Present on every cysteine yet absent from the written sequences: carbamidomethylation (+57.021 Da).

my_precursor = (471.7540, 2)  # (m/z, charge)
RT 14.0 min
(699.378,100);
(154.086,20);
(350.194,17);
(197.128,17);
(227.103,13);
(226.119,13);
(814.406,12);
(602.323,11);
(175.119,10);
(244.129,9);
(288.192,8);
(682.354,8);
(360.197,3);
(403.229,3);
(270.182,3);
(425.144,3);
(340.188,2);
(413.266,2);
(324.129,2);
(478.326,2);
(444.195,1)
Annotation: 175.119 (y1) | 360.197 (y3) | 602.323 (y5) | 699.378 (y6) | 350.194 (y6++) | 814.406 (y7) | 244.129 (b2) | 682.354 (y6-NH3) | 226.119 (b2-H2O) | 227.103 (b2-NH3) | 340.188 (int(PEL))
ID: KDPELANR - 0.99
Modifications: none
Elemental formula: C39H67N13O14
Theoretical neutral mass: 941.4930 Da
Error: +0.4 ppm
Explained intensity: 77%
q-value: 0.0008
Measured neutral mass: 941.493 Da

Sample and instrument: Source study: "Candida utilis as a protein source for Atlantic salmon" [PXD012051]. This one is from Salmo salar. The sample: material: blood plasma. enzyme=trypsin. The instrument in this experiment was Q Exactive.